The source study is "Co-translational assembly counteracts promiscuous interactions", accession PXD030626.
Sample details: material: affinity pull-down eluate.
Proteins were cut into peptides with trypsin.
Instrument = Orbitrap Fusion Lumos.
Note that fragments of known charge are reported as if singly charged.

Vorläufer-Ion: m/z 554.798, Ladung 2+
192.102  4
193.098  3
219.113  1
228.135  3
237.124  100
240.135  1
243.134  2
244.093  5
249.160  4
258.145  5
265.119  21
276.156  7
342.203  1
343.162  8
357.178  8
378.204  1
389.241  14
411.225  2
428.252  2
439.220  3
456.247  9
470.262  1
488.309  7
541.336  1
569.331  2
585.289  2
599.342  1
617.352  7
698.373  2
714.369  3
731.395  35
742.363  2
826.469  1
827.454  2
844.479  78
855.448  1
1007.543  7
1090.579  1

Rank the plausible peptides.
TYLNEVLEK
Confidence: 0.99

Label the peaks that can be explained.
internal-LN	228.135
a2+	237.124
internal-LE	243.134
internal-NE	244.093
y2-H2O+	258.145
b2+	265.119
y2+	276.156
internal-EVL	342.203
internal-NEV	343.162
internal-LNE	357.178
b3+	378.204
y3+	389.241
internal-LNEV	456.247
y4+	488.309
y5-H2O+	599.342
y5+	617.352
y6-NH3+	714.369
y6+	731.395
y7-H2O+	826.469
y7-NH3+	827.454
y7+	844.479
y8+	1007.543

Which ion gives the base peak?
The ion observed at m/z 237.124 is a2+. It represents the first 2 residues (TY), charge 1+, minus CO.